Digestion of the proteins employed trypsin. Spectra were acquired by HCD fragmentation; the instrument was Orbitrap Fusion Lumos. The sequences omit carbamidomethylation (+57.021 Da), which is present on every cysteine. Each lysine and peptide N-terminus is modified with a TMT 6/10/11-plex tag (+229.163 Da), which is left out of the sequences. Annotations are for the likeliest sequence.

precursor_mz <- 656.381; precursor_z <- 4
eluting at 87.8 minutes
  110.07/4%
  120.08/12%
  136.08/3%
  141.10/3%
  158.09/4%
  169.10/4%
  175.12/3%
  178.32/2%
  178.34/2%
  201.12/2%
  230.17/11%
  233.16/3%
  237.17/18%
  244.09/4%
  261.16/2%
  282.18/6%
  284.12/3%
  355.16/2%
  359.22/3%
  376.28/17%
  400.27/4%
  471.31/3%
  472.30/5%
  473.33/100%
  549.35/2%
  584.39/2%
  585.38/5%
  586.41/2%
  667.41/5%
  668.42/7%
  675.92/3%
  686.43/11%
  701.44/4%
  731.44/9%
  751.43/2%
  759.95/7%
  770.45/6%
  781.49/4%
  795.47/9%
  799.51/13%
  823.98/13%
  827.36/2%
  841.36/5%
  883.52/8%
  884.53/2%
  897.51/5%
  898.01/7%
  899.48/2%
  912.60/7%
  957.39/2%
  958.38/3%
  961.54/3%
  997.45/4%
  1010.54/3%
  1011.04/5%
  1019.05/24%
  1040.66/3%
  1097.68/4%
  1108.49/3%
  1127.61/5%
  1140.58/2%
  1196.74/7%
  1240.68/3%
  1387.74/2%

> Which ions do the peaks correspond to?
376.28 → y1
473.33 → y2
237.17 → y2++
701.44 → y4
359.22 → b1
585.38 → b3
686.43 → b4
799.51 → b5
912.60 → b6
1040.66 → b7
1097.68 → b8
1196.74 → b9
667.41 → b10++
731.44 → b11++
759.95 → b12++
795.47 → b13++
823.98 → b14++
897.51 → b15++
961.54 → b16++
1019.05 → b17++
668.42 → b4-H2O
751.43 → b12-NH3++
1010.54 → b17-NH3++
244.09 → int(QD)
110.07 → imm. H
120.08 → imm. F
230.17 → tag ion
898.01 → b15++ isotope
1011.04 → b17-NH3++ isotope

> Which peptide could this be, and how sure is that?
EILTLLQGVHQGAGFQDIPK
Estimated confidence: secure, 99%

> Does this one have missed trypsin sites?
Missed cleavages: none.